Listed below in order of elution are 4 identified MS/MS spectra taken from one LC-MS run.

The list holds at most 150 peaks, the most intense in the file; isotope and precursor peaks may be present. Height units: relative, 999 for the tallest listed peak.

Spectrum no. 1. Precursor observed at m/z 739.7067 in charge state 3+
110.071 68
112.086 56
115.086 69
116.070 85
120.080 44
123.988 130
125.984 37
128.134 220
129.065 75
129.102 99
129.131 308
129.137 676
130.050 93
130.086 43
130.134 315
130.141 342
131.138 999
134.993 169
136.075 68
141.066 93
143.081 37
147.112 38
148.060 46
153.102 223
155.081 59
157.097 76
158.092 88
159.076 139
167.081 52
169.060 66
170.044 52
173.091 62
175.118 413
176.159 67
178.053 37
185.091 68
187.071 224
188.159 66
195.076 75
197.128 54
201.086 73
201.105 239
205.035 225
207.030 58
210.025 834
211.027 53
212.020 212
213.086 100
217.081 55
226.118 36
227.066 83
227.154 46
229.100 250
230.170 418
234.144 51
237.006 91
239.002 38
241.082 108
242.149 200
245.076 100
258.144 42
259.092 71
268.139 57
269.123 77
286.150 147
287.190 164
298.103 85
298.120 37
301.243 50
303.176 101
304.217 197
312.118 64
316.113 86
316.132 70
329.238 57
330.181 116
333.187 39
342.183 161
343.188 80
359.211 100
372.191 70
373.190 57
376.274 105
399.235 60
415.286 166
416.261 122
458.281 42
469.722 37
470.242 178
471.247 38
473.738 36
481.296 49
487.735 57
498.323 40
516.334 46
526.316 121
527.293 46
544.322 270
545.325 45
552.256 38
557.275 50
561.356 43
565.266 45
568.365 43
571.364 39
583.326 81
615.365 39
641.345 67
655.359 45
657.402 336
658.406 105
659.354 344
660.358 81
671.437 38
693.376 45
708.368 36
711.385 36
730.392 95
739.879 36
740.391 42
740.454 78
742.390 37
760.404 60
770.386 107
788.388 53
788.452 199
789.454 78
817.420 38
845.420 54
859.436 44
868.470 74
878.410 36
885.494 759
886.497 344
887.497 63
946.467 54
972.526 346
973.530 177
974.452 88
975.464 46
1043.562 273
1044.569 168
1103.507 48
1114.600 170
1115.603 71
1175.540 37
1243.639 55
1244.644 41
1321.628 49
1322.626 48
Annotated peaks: 175.12 y1 +R, 303.18 y2 +Q, 416.26 y3 +I, 657.40 y5 +LQ, 885.49 y7 +PM, 972.53 y8 +S, 1043.56 y9 +A, 1114.60 y10 +A, 1243.64 y11 +E, 415.29 b2 +GK[TMT6plex], 544.32 b3 +E, 659.35 b4 +D, 330.18 b4++, 788.39 b5 +E, 845.42 b6 +G, 974.45 b7 +E, 487.74 b7++, 1103.51 b8 +E, 552.26 b8++, 158.09 y1-NH3, 286.15 y2-NH3, 399.24 y3-NH3, 868.47 y7-NH3, 526.32 b3-H2O, 641.35 b4-H2O, 770.39 b5-H2O, 516.33 a3, 760.40 a5, 817.42 a6, 946.47 a7, 298.10 int. EGE-H2O, 298.12 int. SPM-H2O, 316.11 int. EGE, 316.13 int. SPM, 342.18 int. PML, 373.19 int. MLQ, 470.24 int. PMLQ, 583.33 int. PMLQI, 711.39 int. PMLQIQ, 112.09 immonium R-NH3, 230.17 whole tag, 128.13 reporter ion, 129.13 reporter ion, 129.14 reporter ion, 130.13 reporter ion, 130.14 reporter ion, 131.14 reporter ion, 343.19 int. PML isotope, 471.25 int. PMLQ isotope, 545.33 b3 isotope, 658.41 y5 isotope, 660.36 b4 isotope, 886.50 y7 isotope, 887.50 y7 2nd isotope, 973.53 y8 isotope, 1044.57 y9 isotope, 1115.60 y10 isotope, 1244.64 y11 isotope
Leading candidate: GK[TMT6plex]EDEGEEAASPMLQIQR (confidence 0.99)
PTMs: a TMT 6/10/11-plex tag on K2 | Elemental formula: C89[13C]4H154N25[15N]O34S | Bonds covered: 14 of 17

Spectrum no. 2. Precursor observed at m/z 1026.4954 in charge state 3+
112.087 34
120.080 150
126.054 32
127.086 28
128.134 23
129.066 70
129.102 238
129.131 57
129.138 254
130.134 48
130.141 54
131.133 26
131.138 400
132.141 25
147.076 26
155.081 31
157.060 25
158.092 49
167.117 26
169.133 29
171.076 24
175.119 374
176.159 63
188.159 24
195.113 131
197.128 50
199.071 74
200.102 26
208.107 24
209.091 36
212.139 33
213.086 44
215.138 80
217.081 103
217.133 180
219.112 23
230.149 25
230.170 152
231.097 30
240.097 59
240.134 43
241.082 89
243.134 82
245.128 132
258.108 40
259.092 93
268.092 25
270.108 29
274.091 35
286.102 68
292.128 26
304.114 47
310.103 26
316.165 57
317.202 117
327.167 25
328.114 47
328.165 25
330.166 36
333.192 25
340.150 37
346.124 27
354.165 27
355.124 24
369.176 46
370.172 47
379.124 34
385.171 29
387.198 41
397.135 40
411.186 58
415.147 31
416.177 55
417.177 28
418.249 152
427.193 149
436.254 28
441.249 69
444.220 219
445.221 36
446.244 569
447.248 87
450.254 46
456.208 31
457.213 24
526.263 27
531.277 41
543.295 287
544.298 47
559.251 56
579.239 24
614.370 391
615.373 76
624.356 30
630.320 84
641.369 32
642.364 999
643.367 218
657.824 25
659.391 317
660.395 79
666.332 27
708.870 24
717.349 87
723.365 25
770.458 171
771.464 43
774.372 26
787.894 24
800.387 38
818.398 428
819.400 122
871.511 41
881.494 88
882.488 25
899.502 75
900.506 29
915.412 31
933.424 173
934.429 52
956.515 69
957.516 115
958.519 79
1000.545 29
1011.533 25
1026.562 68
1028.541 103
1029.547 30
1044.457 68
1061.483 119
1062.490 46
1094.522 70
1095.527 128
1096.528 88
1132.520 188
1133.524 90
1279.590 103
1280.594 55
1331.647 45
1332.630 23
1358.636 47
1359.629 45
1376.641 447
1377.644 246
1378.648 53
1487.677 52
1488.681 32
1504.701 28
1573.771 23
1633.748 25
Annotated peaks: 175.12 y1 +R, 387.20 y3 +PD, 444.22 y4 +G, 630.32 y6 +SV, 717.35 y7 +S, 818.40 y8 +T, 933.42 y9 +D, 1061.48 y10 +Q, 1132.52 y11 +A, 1279.59 y12 +F, 1376.64 y13 +P, 1504.70 y14 +Q, 1633.75 y15 +E, 217.08 b2 +SE, 770.46 b5 +PVK[TMT6plex], 899.50 b6 +E, 450.25 b6++, 1028.54 b7 +E, 1331.65 b10 +SSE, 666.33 b10++, 1573.77 b12 +LE, 158.09 y1-NH3, 370.17 y3-NH3, 427.19 y4-NH3, 526.26 y5-NH3, 800.39 y8-H2O, 915.41 y9-H2O, 1044.46 y10-NH3, 1358.64 y13-H2O, 1487.68 y14-NH3, 199.07 b2-H2O, 881.49 b6-H2O, 441.25 b6-H2O++, 871.51 a6, 1000.55 a7, 127.09 int. GP-CO, 155.08 int. GP, 169.13 int. PV-CO, 197.13 int. PV, 200.10 int. AQ, 213.09 int. PD, 215.14 int. EL-CO, 217.13 int. PF-CO, 219.11 int. FA, 231.10 int. EE-CO, 240.10 int. EQ-H2O, 241.08 int. EE-H2O, 243.13 int. EL, 245.13 int. PF, 258.11 int. EQ, 259.09 int. EE, 270.11 int. GPD, 286.10 int. ESS-H2O, 304.11 int. ESS, 316.17 int. PFA, 328.11 int. EES-H2O, 330.17 int. SEL, 346.12 int. EES, 369.18 int. VGPD, 416.18 int. AQDT, 559.25 int. PFAQD, 112.09 immonium R-NH3, 120.08 immonium F, 230.17 whole tag, 128.13 reporter ion, 129.13 reporter ion, 129.14 reporter ion, 130.13 reporter ion, 130.14 reporter ion, 131.13 reporter ion, 131.14 reporter ion, 132.14 reporter ion isotope, 417.18 int. AQDT isotope, 445.22 y4 isotope, 771.46 b5 isotope, 819.40 y8 isotope, 900.51 b6 isotope, 934.43 y9 isotope, 1029.55 b7 isotope, 1062.49 y10 isotope, 1133.52 y11 isotope, 1280.59 y12 isotope, 1359.63 y13-H2O isotope, 1377.64 y13 isotope, 1378.65 y13 2nd isotope, 1488.68 y14-NH3 isotope
Leading candidate: SEPVK[TMT6plex]EESSELEQPFAQDTSSVGPDR (confidence 0.99)
PTMs: a TMT 6/10/11-plex tag on K5 | Elemental formula: C127[13C]4H206N33[15N]O51 | Bonds covered: 18 of 25

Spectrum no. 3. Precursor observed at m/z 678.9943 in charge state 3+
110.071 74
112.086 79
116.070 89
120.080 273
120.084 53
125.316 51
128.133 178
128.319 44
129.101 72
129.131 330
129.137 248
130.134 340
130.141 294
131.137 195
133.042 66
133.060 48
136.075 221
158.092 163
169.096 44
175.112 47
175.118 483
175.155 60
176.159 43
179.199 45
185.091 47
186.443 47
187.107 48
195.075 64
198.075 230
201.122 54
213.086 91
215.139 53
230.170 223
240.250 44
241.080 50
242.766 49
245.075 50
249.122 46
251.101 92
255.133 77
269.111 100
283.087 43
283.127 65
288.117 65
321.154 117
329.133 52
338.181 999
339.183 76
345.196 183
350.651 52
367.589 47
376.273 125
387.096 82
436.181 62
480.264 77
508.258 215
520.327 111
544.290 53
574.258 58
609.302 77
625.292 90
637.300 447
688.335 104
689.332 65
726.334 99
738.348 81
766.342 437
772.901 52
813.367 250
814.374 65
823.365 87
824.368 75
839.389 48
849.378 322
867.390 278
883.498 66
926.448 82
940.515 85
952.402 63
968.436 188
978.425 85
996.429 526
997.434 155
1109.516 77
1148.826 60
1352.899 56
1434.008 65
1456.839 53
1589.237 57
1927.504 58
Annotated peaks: 175.12 y1 +R, 338.18 y2 +Y, 625.29 y5 +TAN[Deamidated], 726.33 y6 +T, 813.37 y7 +S, 926.45 y8 +I, 345.20 b1 +[TMT6plex]-D, 508.26 b2 +Y, 637.30 b3 +E, 766.34 b4 +E, 867.39 b5 +T, 996.43 b6 +E, 1109.52 b7 +L, 158.09 y1-NH3, 321.15 y2-NH3, 436.18 y3-NH3, 849.38 b5-H2O, 978.43 b6-H2O, 480.26 a2, 609.30 a3, 738.35 a4, 839.39 a5, 968.44 a6, 201.12 int. IS, 288.12 int. TAN[Deamidated], 112.09 immonium R-NH3, 136.08 immonium Y, 230.17 whole tag, 128.13 reporter ion, 129.13 reporter ion, 129.14 reporter ion, 130.13 reporter ion, 130.14 reporter ion, 131.14 reporter ion, 339.18 y2 isotope, 814.37 y7 isotope, 997.43 b6 isotope
Leading candidate: [TMT6plex]-DYEETELISTTAN[Deamidated]YR (confidence 0.99)
PTMs: a TMT 6/10/11-plex tag on the N-terminus and deamidation on N13 | Elemental formula: C85[13C]4H136N19[15N]O34 | Bonds covered: 12 of 14

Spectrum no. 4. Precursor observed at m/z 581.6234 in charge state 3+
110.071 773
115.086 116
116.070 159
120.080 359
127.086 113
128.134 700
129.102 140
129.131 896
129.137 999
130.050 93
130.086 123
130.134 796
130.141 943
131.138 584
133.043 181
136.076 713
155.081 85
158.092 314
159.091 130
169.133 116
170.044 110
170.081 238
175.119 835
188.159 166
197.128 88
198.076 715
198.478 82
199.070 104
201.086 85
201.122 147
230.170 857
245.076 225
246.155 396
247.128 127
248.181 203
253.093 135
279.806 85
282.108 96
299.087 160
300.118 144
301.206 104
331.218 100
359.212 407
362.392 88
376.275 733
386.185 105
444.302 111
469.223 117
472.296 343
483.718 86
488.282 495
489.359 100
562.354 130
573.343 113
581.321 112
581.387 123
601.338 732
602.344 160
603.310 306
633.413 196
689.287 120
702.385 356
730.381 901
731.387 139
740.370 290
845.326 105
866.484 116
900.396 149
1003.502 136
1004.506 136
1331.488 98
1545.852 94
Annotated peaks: 175.12 y1 +R, 246.16 y2 +A, 488.28 y4 +LE, 603.31 y5 +D, 740.37 y6 +H, 900.40 y7 +C[Carbamidomethyl], 359.21 b1 +[TMT6plex]-E, 472.30 b2 +L, 601.34 b3 +E, 730.38 b4 +E, 1003.50 b6 +IC[Carbamidomethyl], 158.09 y1-NH3, 331.22 a1, 444.30 a2, 573.34 a3, 702.39 a4, 201.09 int. EA, 253.09 int. HD, 110.07 immonium H, 133.04 immonium C(cam), 230.17 whole tag, 128.13 reporter ion, 129.13 reporter ion, 129.14 reporter ion, 130.13 reporter ion, 130.14 reporter ion, 131.14 reporter ion, 602.34 b3 isotope, 731.39 b4 isotope, 1004.51 b6 isotope
Leading candidate: [TMT6plex]-ELEEIC[Carbamidomethyl]HDLEAR (confidence 0.99)
PTMs: a TMT 6/10/11-plex tag on the N-terminus and carbamidomethylation on C6 | Elemental formula: C70[13C]4H120N19[15N]O26S | Bonds covered: 10 of 11 | Termini: one end was not made by the enzyme

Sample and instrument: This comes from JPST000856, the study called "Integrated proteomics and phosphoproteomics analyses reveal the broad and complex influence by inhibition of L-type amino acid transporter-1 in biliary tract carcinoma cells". Sample organism: Homo sapiens. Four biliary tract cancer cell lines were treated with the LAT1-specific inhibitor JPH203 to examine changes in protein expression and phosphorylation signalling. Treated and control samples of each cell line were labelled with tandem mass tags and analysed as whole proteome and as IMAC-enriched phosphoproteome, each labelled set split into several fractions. The sample: strain: KKU-100; material: biliary tract cancer cells; extract: whole proteome. Digestion enzyme: trypsin. Acquisition was done on Q Exactive.